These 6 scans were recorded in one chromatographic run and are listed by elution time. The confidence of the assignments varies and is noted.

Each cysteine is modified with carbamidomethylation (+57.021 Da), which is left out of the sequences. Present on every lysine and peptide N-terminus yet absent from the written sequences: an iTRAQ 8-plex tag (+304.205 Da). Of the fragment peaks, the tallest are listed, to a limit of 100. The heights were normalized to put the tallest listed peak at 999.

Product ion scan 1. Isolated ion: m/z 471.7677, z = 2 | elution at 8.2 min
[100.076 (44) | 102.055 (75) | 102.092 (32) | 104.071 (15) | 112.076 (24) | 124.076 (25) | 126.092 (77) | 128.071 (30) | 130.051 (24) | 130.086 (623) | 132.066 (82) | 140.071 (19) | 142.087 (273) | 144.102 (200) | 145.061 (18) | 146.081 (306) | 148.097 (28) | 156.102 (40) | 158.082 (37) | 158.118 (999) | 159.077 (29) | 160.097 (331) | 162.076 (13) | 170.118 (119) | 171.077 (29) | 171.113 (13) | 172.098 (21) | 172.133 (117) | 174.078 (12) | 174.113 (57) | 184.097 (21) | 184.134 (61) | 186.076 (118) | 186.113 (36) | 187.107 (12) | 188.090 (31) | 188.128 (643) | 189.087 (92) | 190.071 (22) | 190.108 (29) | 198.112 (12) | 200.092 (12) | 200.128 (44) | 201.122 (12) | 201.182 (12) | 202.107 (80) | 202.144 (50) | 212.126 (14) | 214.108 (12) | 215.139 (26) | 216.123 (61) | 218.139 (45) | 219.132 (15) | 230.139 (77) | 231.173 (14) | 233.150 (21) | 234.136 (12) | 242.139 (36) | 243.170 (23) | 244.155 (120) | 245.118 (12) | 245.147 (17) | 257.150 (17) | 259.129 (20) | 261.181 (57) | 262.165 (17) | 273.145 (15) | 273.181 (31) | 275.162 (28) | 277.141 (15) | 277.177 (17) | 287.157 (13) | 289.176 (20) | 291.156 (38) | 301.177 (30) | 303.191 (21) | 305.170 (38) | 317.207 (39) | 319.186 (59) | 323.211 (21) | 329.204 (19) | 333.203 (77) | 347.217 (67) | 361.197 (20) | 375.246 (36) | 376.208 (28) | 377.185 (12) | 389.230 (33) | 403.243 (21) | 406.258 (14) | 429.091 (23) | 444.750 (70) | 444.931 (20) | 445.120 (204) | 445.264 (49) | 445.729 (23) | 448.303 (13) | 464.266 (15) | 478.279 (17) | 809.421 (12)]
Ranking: no reliable match
Precursor neutral mass: 941.521 Da

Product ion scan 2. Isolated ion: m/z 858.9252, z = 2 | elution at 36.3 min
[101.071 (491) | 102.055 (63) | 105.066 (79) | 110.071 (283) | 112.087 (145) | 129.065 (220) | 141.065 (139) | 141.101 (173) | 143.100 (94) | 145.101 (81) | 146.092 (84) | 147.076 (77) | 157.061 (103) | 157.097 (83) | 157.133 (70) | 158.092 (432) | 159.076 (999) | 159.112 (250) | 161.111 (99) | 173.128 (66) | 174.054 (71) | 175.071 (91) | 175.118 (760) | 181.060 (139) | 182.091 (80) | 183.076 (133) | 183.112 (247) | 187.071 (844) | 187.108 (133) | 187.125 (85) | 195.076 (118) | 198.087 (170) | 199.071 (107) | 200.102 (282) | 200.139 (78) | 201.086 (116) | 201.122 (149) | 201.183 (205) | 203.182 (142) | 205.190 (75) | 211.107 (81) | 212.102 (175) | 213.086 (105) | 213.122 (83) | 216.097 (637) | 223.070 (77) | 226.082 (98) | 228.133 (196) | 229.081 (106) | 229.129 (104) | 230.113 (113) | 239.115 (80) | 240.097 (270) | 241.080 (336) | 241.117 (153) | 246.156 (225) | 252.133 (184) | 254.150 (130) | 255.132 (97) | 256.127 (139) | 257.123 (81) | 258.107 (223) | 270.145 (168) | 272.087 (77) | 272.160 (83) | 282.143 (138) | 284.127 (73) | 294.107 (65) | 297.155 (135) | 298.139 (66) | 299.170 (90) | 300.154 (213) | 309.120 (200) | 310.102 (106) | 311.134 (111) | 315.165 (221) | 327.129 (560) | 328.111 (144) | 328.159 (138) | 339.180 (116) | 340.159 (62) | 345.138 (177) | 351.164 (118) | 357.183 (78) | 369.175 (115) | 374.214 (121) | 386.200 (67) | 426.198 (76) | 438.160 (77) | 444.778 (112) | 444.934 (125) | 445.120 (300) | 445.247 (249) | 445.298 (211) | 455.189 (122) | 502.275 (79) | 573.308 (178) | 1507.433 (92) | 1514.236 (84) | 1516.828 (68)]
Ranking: none found
Precursor neutral mass: 1715.836 Da

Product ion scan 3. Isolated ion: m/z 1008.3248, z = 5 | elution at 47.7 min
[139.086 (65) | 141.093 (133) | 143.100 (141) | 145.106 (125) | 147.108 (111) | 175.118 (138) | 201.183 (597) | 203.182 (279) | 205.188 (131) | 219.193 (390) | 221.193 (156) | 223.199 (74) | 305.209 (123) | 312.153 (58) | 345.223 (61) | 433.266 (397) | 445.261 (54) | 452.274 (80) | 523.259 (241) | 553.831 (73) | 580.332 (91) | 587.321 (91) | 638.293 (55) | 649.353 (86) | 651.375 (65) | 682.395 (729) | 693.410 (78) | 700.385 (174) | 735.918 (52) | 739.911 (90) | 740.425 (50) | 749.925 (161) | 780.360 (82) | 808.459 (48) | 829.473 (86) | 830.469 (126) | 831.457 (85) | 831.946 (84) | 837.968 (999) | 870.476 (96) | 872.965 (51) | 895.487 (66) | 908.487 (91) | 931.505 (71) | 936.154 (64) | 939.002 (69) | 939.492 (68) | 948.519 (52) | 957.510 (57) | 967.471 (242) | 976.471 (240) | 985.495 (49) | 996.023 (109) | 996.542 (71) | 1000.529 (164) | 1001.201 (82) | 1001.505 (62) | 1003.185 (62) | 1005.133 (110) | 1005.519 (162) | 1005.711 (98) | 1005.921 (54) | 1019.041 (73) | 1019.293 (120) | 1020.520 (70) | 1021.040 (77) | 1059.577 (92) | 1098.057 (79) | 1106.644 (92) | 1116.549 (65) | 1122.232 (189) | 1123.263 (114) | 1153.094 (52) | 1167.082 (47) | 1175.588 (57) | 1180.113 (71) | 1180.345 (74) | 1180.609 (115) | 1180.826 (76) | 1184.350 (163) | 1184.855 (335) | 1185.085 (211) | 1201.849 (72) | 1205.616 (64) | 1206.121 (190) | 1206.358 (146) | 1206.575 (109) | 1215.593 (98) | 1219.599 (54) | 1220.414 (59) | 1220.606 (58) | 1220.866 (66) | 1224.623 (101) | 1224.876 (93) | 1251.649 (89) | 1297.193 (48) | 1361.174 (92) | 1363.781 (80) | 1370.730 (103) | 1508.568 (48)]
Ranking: no peptide assigned
Precursor neutral mass: 5036.588 Da

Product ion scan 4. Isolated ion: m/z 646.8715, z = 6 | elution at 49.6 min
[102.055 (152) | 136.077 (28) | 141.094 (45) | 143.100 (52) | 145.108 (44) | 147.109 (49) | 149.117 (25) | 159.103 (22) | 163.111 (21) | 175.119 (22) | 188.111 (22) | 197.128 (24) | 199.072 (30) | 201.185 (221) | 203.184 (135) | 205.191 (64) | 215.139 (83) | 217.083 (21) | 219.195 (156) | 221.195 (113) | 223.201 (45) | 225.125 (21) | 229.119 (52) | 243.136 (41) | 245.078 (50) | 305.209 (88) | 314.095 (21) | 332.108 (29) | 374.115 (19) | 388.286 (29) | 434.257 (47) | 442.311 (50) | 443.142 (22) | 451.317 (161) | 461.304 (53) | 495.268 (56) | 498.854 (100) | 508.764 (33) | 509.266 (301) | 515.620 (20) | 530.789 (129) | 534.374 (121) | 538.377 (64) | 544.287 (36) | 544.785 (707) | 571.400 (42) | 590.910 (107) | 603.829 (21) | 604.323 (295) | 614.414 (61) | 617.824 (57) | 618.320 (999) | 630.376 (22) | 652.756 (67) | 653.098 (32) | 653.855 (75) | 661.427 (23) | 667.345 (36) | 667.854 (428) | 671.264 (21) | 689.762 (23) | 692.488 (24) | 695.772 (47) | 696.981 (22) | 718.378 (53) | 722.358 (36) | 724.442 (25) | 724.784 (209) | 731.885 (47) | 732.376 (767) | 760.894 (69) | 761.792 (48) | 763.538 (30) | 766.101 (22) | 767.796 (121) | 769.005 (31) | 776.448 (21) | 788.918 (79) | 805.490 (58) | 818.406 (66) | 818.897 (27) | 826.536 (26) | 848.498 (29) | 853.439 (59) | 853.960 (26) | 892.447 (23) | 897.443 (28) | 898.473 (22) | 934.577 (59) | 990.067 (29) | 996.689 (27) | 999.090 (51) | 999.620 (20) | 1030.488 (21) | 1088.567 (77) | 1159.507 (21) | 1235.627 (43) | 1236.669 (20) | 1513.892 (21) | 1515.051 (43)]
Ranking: unassigned
Precursor neutral mass: 3875.185 Da

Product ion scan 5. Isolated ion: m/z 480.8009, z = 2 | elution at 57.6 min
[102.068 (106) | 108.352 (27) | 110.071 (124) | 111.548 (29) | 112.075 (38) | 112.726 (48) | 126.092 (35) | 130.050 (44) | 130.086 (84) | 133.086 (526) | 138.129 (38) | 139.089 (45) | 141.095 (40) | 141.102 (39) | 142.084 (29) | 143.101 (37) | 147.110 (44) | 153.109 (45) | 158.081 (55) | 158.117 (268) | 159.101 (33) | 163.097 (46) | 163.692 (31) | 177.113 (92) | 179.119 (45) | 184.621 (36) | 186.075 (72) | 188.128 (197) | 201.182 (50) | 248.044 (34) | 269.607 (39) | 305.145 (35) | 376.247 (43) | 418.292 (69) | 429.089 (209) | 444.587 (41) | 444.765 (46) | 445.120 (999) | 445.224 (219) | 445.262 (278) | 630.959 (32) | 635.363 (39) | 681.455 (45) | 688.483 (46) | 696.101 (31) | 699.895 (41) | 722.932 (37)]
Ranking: no peptide assigned
Precursor neutral mass: 959.587 Da

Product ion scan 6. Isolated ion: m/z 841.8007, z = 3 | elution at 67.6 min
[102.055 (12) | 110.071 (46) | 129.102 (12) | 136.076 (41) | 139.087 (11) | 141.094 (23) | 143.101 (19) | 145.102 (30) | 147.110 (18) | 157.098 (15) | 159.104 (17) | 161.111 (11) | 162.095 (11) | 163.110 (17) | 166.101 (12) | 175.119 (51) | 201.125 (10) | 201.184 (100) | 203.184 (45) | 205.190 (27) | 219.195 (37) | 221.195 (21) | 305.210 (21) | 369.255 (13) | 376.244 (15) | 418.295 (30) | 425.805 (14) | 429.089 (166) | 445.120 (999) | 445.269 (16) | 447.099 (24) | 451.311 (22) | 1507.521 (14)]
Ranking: unassigned
Precursor neutral mass: 2522.380 Da

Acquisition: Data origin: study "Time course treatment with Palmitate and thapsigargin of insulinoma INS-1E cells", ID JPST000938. Source species: Rattus rattus. Protease: trypsin. Spectra from LTQ Orbitrap Velos, fragmentation method HCD.